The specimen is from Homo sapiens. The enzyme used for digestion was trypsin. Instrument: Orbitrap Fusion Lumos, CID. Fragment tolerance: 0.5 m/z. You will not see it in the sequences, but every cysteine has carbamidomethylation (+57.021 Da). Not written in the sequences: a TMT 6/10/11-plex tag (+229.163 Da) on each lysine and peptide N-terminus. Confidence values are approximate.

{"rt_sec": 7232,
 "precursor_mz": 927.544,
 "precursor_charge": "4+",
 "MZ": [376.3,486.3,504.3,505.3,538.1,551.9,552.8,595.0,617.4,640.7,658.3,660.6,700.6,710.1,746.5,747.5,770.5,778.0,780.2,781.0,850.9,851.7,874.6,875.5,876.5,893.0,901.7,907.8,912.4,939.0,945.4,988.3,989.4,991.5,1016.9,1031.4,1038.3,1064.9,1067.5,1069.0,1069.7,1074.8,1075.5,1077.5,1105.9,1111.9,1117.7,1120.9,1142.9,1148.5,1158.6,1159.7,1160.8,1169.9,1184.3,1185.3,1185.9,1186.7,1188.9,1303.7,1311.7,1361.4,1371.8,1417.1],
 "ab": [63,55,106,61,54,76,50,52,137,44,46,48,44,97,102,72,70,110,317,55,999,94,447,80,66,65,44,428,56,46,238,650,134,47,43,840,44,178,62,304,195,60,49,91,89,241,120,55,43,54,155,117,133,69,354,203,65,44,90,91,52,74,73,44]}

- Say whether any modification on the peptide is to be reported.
  Modifications to report: none.

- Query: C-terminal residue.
  Lysine [K].

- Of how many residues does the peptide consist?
  24 residues in total.

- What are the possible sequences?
  QVQCKPLLESQKPLPDAVLEELQK 99%

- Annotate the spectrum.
  376.3 [y1] | 486.3 [y2-H2O] | 504.3 [y2] | 551.9 [b5(2+)] | 617.4 [y3] | 710.1 [b12(3+)] | 746.5 [y4] | 778.0 [b9(2+)] | 780.2 [b14(3+)] | 850.9 [b16(3+)] | 874.6 [b17(3+)] | 988.3 [y20(3+) or b20(3+)] | 1069.0 [b22(3+)] | 1077.5 [y15(2+)] | 1117.7 [y23(3+)] | 1158.6 [y8] | 1159.7 [y8 isotope] | 1303.7 [y19(2+)]

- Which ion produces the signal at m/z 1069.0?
  At m/z 1069.0 the ion is b22(3+), which denotes the first 22 residues (QVQCKPLLESQKPLPDAVLEEL), charge 3+.

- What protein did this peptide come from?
  Superkiller complex protein 3 (SKIC3, Q6PGP7), residues 1368 to 1391.